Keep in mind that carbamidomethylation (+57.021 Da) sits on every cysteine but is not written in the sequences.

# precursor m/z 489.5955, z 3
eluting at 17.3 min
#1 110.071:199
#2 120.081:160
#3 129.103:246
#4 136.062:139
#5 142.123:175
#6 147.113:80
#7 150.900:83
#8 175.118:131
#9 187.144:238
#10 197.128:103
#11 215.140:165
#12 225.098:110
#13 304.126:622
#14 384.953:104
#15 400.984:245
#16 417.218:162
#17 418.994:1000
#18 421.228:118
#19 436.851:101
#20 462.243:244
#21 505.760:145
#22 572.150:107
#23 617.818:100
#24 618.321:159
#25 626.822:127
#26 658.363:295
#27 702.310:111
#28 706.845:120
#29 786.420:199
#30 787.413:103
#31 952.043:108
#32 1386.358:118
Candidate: LTEISHQGIAGGQR
Chance of being right: 0.99
Other candidates: none
Modified residues: none
Elemental formula: C61H103N21O21
Cleavages seen: 7 of 13
Residues whose order the peaks leave open: L1-T2, E3-I4, G8-A10, G11-Q13
Ion assignments: imm. H = 110.071, y1+ = 175.118, a2+ = 187.144, b2-H2O+ = 197.128, b2+ = 215.140, y4+ = 417.218, y9++ = 462.243, y10++ = 505.760, y12-H2O++ = 617.818, y12++ = 626.822, y7+ = 658.363, y8+ = 786.420

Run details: The sample is from Pocillopora acuta. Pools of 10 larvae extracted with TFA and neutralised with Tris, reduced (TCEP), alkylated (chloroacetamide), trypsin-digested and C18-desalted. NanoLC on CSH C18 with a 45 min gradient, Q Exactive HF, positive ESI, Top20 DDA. Recorded for this sample: material: whole larvae (pool of 10); time: stage 4 settler. Cleaved with trypsin. MS instrument: Q Exactive HF | fragmentation: HCD.